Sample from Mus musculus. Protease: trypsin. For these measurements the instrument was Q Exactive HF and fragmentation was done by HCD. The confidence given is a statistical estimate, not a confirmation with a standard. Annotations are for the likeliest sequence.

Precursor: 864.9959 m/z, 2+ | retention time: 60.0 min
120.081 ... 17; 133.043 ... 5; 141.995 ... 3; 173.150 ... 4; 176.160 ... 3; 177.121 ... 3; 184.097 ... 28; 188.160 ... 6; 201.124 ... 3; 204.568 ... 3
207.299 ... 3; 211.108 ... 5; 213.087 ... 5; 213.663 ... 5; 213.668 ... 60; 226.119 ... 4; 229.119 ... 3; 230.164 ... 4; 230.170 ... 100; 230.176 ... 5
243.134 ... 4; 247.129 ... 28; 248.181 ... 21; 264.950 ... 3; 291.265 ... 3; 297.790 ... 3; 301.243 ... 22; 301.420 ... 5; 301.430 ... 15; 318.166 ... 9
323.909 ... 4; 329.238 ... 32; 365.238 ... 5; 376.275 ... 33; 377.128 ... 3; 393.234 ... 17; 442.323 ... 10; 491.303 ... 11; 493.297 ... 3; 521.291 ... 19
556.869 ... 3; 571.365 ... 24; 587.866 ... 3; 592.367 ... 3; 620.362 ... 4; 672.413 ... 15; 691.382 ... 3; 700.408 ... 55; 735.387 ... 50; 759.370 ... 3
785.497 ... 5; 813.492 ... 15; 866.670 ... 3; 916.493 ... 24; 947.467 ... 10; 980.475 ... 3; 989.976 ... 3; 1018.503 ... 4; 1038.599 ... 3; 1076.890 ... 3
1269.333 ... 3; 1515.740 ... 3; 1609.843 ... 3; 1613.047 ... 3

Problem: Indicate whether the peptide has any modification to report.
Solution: Yes (a TMT 6/10/11-plex tag on the N-terminus and a TMT 6/10/11-plex tag on K11).

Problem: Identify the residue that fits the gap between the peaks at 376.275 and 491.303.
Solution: The gap comes to 115.028. The residue that fits is aspartate (D), residue mass 115.027.

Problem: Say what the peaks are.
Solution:
376.275,y1 +K[TMT6plex]
491.303,y2 +D
691.382,y4 +AE
916.493,y6 +PQ
329.238,b1 +[TMT6plex]-V
442.323,b2 +I
571.365,b3 +E
700.408,b4 +E
813.492,b5 +I
1038.599,b7 +PQ
301.243,a1
672.413,a4
785.497,a5
230.170,intact tag

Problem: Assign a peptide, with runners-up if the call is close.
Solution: [TMT6plex]-VIEEIPQAEDK[TMT6plex]
ID confidence: 99%

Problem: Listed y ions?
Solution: y1, y2, y4 and y6.

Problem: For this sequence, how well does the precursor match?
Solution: The calculated m/z is 864.9928, so the error is +3.5 ppm.